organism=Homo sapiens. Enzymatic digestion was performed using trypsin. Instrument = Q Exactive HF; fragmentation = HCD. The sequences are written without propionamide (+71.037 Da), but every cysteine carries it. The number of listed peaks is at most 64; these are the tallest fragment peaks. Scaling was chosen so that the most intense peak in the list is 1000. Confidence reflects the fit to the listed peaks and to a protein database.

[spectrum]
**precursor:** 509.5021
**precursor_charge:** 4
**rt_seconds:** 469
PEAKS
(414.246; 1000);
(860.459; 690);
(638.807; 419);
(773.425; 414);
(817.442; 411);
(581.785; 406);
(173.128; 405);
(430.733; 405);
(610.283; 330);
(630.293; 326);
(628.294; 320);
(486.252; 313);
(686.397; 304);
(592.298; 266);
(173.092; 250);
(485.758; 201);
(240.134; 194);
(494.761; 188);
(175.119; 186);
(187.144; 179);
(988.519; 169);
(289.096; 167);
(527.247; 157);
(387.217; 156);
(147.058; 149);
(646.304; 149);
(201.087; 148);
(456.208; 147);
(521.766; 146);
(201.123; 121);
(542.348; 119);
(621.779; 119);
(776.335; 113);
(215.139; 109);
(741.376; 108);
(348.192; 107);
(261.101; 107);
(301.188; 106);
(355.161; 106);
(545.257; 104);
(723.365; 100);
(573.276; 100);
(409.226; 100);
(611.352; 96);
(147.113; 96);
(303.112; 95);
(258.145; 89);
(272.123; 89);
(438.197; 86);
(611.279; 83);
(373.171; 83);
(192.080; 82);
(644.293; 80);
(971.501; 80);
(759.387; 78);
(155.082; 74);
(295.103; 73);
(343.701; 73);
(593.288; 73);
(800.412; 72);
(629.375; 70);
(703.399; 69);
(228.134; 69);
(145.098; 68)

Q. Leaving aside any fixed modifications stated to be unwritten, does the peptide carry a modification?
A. Nope.

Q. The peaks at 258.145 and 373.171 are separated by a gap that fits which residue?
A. It works out to 115.026, which fits aspartate (D) (residue mass 115.027).

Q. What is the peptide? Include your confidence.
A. EKDTATLNCQSSGSKPAAR 0.99

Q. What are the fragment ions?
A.
internal TA-28: 145.098
internal TA-18: 155.082
internal TA: 173.092
y1: 175.119
internal TL-28: 187.144
internal TL: 215.139
internal LN: 228.134
b2-18: 240.134
b2: 258.145
internal NC-28: 261.101
internal NC: 289.096
internal CQ: 303.112
y7^2: 343.701
b3-18: 355.161
b3: 373.171
y8^2: 387.217
y4: 414.246
y9^2: 430.733
b4-18: 456.208
y10-18^2: 485.758
y10-17^2: 486.252
y10^2: 494.761
b5-18: 527.247
b5: 545.257
y11-17^2: 573.276
y11^2: 581.785
y17^3: 593.288
b6-18: 628.294
y6: 629.375
y12-17^2: 630.293
y12^2: 638.807
b6: 646.304
y7: 686.397
b7-18: 741.376
b7: 759.387
y8: 773.425
y9: 860.459
y10: 988.519

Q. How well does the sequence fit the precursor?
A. The theoretical m/z is 509.5023, which gives an error of -0.4 ppm.

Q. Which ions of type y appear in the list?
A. y1, y4, y6, y7, y8, y9, y10, y11, y12 and y17.

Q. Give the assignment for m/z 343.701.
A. m/z 343.701, ion y7^2, the last 7 residues (GSKPAAR), charge 2+.

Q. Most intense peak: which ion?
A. The peak at m/z 414.246 belongs to y4, i.e. the last 4 residues (PAAR), charge 1+.